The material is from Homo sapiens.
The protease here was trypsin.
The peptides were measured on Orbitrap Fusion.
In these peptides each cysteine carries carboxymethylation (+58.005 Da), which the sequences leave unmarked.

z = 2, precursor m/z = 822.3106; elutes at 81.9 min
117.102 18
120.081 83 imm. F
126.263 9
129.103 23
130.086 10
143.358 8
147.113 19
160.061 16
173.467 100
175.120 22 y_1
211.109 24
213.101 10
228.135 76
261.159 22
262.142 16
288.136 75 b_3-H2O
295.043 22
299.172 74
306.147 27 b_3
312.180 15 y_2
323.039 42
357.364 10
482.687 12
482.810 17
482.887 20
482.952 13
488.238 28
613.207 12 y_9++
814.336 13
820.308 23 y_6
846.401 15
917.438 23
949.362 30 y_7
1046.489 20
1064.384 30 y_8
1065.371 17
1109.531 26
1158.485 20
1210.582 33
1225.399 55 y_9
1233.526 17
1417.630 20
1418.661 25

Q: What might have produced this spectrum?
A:
* GTFLCDECCSVHR, 99%